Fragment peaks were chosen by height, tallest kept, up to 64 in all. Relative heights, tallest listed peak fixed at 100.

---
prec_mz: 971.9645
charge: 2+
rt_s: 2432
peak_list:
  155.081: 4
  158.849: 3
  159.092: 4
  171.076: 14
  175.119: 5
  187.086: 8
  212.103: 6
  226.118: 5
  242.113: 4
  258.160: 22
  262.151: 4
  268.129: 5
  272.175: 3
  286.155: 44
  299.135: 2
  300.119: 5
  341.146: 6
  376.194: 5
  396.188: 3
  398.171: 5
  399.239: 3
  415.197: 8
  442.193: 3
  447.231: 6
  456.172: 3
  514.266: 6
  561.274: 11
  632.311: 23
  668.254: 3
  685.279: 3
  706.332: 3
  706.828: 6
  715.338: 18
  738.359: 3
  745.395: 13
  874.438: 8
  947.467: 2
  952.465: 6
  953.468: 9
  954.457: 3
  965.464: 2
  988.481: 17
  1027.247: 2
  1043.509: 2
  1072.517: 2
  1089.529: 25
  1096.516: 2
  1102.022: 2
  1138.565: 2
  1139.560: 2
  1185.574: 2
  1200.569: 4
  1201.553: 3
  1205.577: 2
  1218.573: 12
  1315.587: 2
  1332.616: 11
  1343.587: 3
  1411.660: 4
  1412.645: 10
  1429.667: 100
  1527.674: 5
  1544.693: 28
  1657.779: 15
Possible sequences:
1. VWLDPNETNEIANANSR - 0.99
Modified residues: none
Chemical formula: C82H127N25O30
Monoisotopic mass: 1941.9181 Da
Explained intensity: 80%
Bond coverage: 15 of 16
Protein's organism: Homo sapiens
Measured neutral mass: 1941.914 Da
Stretches of unproven order: V1-W2
Identified fragments: imm W 159.092; y_1 175.119; internal-PN 212.103; a_2 258.160; y_2 262.151; b_2 286.155; internal-PNE 341.146; y_3 376.194; b_3 399.239; internal-WLD 415.197; internal-PNET 442.193; y_4 447.231; internal-DPNE 456.172; b_4 514.266; y_5 561.274; y_6 632.311; internal-PNETNE 685.279; y_13-H2O++ 706.332; y_13-NH3++ 706.828; y_13++ 715.338; y_7 745.395; y_8 874.438; y_9 988.481; y_10 1089.529; y_11-H2O 1200.569; y_11-NH3 1201.553; y_11 1218.573; y_12-NH3 1315.587; y_12 1332.616; y_13-H2O 1411.660; y_13-NH3 1412.645; y_13 1429.667; y_14-NH3 1527.674; y_14 1544.693; y_15 1657.779

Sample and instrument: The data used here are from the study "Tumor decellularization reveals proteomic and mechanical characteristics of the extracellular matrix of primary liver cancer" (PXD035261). Sample: Homo sapiens. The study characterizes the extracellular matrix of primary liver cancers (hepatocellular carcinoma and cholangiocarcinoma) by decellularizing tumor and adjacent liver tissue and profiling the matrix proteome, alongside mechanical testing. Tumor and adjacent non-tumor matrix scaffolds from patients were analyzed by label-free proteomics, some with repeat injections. Enzyme: trypsin. The instrument in this experiment was Orbitrap Fusion Lumos; ions were fragmented by HCD.